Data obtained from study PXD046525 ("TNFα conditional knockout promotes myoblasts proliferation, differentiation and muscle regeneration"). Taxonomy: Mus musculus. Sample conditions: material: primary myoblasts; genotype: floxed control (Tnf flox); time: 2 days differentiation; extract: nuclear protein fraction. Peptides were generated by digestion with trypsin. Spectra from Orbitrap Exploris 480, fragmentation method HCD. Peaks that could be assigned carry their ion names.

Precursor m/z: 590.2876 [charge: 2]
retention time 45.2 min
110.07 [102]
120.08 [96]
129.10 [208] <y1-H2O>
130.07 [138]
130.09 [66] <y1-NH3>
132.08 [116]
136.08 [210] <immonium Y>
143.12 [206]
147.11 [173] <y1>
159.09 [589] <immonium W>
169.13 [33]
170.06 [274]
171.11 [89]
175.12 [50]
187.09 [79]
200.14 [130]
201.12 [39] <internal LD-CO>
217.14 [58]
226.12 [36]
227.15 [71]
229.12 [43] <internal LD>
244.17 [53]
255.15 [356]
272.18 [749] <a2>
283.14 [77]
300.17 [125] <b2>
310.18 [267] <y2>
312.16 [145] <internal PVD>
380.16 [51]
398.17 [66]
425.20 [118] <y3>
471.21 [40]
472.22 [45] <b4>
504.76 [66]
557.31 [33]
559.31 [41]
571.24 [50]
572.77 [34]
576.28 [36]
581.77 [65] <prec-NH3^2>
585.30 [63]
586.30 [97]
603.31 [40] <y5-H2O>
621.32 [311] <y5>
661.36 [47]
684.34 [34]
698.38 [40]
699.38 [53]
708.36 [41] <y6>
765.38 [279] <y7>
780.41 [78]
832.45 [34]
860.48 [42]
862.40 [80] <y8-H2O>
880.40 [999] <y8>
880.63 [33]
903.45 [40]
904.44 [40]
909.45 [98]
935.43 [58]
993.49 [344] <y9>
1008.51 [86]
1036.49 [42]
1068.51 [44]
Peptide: WLDGSPVDYK
Probability correct: 99%
Theoretical neutral mass: 1178.5608 Da; Mass error: -0.1 ppm; Matched intensity: 60%